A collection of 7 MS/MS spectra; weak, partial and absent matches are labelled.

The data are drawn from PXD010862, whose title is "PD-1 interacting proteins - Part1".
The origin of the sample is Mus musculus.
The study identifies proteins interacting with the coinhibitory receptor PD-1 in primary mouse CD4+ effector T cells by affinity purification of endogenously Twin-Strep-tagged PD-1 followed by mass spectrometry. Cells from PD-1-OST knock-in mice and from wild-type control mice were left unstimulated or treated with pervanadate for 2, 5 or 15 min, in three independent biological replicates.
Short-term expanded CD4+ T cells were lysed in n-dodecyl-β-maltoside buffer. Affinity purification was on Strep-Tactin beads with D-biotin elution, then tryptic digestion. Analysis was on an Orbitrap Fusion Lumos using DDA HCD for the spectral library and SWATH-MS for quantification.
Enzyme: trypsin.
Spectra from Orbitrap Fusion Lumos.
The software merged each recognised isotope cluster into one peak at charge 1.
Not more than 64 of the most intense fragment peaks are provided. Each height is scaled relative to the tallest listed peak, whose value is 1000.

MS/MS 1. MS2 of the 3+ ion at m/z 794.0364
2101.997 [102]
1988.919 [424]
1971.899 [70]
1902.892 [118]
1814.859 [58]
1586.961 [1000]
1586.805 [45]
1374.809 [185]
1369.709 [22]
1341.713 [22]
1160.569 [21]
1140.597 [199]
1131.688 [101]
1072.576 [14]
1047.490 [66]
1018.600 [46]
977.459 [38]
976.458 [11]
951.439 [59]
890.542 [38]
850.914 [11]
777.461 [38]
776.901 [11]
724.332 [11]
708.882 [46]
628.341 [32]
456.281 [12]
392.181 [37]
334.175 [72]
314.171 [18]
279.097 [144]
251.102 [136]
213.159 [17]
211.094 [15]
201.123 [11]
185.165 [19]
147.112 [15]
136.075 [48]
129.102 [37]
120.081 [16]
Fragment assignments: {"y1": 147.112, "y9": 1072.576, "y12": 1341.713, "y16": 1814.859, "y17^2+": 951.439, "y18": 1988.919, "y19": 2101.997, "b2": 279.097, "b3": 392.181, "y1-H2O": 129.102, "y18-NH3": 1971.899, "a2": 251.102, "imm. F": 120.081, "imm. Y": 136.075}
Interpretation: DYLSSDT[Formyl]DNPTASHLFAEQLK
Reliability: speculative
Close rivals: DYLSSDTDNPT[Formyl]ASHLFAEQLK (speculative); DYLSS[Formyl]DTDNPTASHLFAEQLK (speculative)

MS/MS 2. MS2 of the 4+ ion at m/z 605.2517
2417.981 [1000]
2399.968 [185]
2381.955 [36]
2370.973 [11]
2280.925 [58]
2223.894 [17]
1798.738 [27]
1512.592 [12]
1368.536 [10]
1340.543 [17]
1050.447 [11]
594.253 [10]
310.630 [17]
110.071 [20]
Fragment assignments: {"y10": 1050.447, "y11^2+": 594.253, "y17": 1798.738, "y22": 2223.894, "y23": 2280.925, "b7^2+": 310.630, "b14": 1368.536, "b16": 1512.592, "a14": 1340.543, "p": 2417.981, "imm. H": 110.071}
Interpretation: HGSGSGHSS[Formyl]SHGQHGSGSSYSYSR
Reliability: speculative
Close rivals: HGSGSGHS[Formyl]SSHGQHGSGSSYSYSR (speculative); HGSGSGHSSS[Formyl]HGQHGSGSSYSYSR (speculative)

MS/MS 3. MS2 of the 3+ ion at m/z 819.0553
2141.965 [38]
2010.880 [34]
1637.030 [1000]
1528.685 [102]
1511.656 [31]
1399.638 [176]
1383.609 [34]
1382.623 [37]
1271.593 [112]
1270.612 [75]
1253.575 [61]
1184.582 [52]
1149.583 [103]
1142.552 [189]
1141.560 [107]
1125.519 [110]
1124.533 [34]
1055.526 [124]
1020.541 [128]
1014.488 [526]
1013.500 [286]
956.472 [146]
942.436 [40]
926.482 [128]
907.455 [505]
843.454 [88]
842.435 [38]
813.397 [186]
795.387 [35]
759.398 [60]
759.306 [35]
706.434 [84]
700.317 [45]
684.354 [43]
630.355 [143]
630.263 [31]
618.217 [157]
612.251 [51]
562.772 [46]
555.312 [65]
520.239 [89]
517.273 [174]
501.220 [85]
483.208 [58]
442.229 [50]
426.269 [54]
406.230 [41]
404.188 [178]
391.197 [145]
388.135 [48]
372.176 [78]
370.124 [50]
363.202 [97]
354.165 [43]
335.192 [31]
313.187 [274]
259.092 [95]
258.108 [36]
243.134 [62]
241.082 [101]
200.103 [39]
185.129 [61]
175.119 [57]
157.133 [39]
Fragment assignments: {"y1": 175.119, "y3": 404.188, "y4": 517.273, "y5": 630.355, "y6": 759.398, "y9": 1014.488, "y10": 1142.552, "y11": 1271.593, "b2": 185.129, "b3": 313.187, "b4": 426.269, "b5": 555.312, "b6": 684.354, "b7": 813.397, "b8": 926.482, "b9": 1055.526, "y7-H2O": 842.435, "y10-H2O": 1124.533, "y10-NH3": 1125.519, "y10-H2O^2+": 562.772, "y11-H2O": 1253.575, "y12-H2O": 1382.623, "y12-NH3": 1383.609, "y13-H2O": 1511.656, "b7-H2O": 795.387, "a2": 157.133, "int(LEE-H2O)": 354.165, "int(EEE-H2O)": 370.124, "int(LEE)": 372.176, "int(EEE)": 388.135, "int(AQLE)": 442.229, "int(LEEE)": 501.220}
Interpretation: IAQLEEELEEEQGN[Ammonia-loss]TELINDR
Reliability: fair

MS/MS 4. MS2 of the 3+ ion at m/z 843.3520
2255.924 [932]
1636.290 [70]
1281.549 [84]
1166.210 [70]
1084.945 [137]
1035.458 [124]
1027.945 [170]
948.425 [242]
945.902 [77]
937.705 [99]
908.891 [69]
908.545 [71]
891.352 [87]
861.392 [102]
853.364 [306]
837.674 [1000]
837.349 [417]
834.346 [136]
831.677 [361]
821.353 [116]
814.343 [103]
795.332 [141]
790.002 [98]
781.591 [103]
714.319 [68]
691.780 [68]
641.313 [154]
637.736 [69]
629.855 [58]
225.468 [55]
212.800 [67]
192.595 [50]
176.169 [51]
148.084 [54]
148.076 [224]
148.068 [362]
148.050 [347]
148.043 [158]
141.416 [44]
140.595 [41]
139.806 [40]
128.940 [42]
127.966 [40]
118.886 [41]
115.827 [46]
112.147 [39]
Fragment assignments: {"y6": 641.313, "y8": 861.392, "y9": 948.425, "y10": 1035.458, "y17^2+": 853.364, "y19^2+": 945.902, "y21^2+": 1084.945, "y22": 2255.924, "y23^3+": 795.332, "y24^3+": 814.343, "y18-NH3^2+": 908.891, "p-H2O^3+": 837.349, "p-NH3^3+": 837.674}
Interpretation: SGQSS[Formyl]YGQHSSGSSQSSGYGQHGSR
Reliability: speculative

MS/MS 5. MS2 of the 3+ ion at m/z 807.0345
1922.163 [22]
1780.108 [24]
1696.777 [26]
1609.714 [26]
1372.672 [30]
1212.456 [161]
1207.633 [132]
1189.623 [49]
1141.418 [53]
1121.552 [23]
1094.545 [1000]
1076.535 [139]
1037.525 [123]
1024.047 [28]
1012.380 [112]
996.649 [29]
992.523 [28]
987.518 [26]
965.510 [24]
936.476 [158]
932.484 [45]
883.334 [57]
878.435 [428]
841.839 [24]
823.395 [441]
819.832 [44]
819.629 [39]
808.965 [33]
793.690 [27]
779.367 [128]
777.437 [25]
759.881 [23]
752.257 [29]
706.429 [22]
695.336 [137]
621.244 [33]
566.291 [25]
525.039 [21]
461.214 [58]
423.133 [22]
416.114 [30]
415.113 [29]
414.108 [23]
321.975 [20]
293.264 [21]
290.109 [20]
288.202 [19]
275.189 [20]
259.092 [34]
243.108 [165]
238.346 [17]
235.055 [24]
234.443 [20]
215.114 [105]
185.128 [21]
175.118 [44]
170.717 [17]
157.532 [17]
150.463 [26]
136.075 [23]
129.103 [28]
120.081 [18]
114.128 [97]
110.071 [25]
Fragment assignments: {"y1": 175.118, "y2": 288.202, "y4": 566.291, "y5": 695.336, "y6": 823.395, "y7": 936.476, "y8": 1037.525, "y9": 1094.545, "y10": 1207.633, "b2": 243.108, "b4": 461.214, "b5": 621.244, "b7": 883.334, "b8": 1012.380, "b9": 1141.418, "b10": 1212.456, "y9-H2O": 1076.535, "y10-H2O": 1189.623, "y13-H2O^2+": 759.881, "a2": 215.114, "int(AI)": 185.128, "int(EE)": 259.092, "int(C[Carbamidomethyl]FD)": 423.133, "imm. F": 120.081, "imm. Y": 136.075}
Interpretation: [Carbamidomethyl]-NAFAC[Carbamidomethyl]FDEEAIGTIQEDYLR
Reliability: fair

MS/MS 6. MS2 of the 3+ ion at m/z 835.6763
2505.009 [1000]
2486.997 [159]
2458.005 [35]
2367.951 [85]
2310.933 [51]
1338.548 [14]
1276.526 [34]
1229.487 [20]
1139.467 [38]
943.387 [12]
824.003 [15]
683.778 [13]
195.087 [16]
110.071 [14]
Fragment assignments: {"y12": 1139.467, "y13": 1276.526, "y19^2+": 943.387, "y24": 2310.933, "y25": 2367.951, "b2": 195.087, "b13": 1229.487, "b14^2+": 683.778, "p": 2505.009, "imm. H": 110.071}
Interpretation: HGSGSGHSSSYGQHGSGSGWS[Formyl]SSSGR
Reliability: speculative
Close rivals: HGSGSGHSSSYGQHGSGSGWSS[Formyl]SSGR (speculative); HGSGSGHSSSYGQHGSGSGWSSS[Formyl]SGR (speculative); HGSGSGHSSSYGQHGSGSGWSSSS[Formyl]GR (speculative)

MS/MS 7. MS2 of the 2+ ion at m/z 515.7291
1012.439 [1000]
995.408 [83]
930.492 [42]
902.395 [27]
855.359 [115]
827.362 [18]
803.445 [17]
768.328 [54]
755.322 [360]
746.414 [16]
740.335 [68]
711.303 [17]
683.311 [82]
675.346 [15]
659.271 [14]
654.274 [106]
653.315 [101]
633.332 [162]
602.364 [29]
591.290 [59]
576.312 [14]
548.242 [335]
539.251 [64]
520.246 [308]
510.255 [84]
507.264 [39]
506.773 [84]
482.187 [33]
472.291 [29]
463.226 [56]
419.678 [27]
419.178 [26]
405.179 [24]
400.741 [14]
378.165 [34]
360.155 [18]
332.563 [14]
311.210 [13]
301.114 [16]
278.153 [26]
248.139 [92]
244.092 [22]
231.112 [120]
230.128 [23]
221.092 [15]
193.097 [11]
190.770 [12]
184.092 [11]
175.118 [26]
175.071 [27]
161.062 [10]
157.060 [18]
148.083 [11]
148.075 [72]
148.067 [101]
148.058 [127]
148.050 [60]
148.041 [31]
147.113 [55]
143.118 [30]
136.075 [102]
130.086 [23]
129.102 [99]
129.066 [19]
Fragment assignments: {"y1": 147.113, "y2": 278.153, "y5": 539.251, "y6": 654.274, "y7": 755.322, "y7^2+": 378.165, "y8": 902.395, "y1-H2O": 129.102, "y1-NH3": 130.086, "b3-NH3": 360.155, "a2": 248.139}
Interpretation: QFTS[Formyl]SSSMK
Reliability: fair